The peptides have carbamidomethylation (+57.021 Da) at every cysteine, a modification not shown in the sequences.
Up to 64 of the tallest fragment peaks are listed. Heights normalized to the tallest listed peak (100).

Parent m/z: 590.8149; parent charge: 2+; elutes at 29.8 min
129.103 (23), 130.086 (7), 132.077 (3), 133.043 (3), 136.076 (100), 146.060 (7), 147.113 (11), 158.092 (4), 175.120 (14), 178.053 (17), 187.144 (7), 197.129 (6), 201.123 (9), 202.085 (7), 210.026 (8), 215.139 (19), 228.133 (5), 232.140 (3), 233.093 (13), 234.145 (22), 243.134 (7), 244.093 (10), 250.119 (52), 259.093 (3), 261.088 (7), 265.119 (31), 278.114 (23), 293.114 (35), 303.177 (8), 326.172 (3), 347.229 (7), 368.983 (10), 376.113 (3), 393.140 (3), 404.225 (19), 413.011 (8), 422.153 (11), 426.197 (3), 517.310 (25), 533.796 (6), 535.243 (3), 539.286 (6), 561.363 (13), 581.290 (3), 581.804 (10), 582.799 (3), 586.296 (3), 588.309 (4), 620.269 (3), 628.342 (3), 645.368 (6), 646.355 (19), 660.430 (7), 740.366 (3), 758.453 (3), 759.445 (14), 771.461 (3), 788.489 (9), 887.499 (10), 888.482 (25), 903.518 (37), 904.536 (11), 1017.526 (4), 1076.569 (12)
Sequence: NYDQVTLISK (confidence 99%)
Formula: C52H85N13O18; Intensity explained: 52%; Bond coverage: 8 of 9; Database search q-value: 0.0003; Source protein: Putative uncharacterized protein DDB_G0277255 (DDB_G0277255, Q86K40); Precursor neutral mass: 1179.615 Da; Residues whose order the peaks leave open: T6-L7
Ions assigned: 136.076 imm. Y, 250.119 a2, 903.518 y8, 129.103 y1-18, 278.114 b2, 234.145 y2, 215.139 internal TL, 561.363 y5, 147.113 y1, 581.804 precursor-18^2, 244.093 internal DQ, 201.123 internal VT, 788.489 y7, 187.144 internal TL-28, 660.430 y6, 347.229 y3, 261.088 b2-17, 130.086 y1-17, 533.796 y9^2, 197.129 internal TL-18, 228.133 internal QV, 771.461 y7-17, 393.140 b3, 376.113 b3-17, 620.269 b5
Another precursor seems to contribute: YEELQITAGR (2+), giving 175.120 y1, 232.140 y2, 293.114 b2, 303.177 y3, 404.225 y4, 422.153 b3, 517.310 y5, 535.243 b4, 645.368 y6, 758.453 y7, 887.499 y8

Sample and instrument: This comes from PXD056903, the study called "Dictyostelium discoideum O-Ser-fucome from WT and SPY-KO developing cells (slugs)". Taxon: Dictyostelium discoideum. Conditions of this sample: strain: AX3; genotype: wild type; treatment: immunoprecipitation with anti-O-Ser-fucose antibody; extract: anti-FOS immunoprecipitate. Proteins were subjected to digestion with trypsin. Measured on Q Exactive Plus (HCD).